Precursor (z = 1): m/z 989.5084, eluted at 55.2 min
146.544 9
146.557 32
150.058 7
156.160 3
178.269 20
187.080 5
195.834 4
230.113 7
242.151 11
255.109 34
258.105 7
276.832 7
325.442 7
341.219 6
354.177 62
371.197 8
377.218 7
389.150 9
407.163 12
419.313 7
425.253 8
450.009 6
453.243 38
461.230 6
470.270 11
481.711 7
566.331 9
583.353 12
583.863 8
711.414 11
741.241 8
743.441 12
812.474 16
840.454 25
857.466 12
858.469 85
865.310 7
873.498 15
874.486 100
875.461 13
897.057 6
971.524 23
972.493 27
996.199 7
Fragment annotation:
150.058: y1 +M
407.163: y3 +QE
874.486: y7
371.197: b3 +DRV
470.270: b4 +V
583.353: b5 +I
711.414: b6 +Q
840.454: b7 +E
389.150: y3-H2O
857.466: y7-NH3
453.243: b4-NH3
566.331: b5-NH3
972.493: p-NH3
341.219: int VIQ
Candidates:
1) DRVVIQEM: very high
PTMs: none
Molecular formula: C41H72N12O14S
Monoisotopic mass: 988.5012 Da
Precursor error: -0.0 ppm
Intensity explained: 39%
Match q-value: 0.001
Protein: Replication factor C subunit 3 (RFC3, P40938)
Position in protein: 104-111
Taxon: Homo sapiens
Neutral mass: 988.501 Da

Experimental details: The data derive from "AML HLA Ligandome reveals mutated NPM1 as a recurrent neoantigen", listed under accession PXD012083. The sample was prepared from Homo sapiens. The sample: clinical group: acute myeloid leukemia; extract: HLA-bound peptides (immunoprecipitation). Which protease was used? None; the peptides were measured undigested. Fragmentation type: HCD.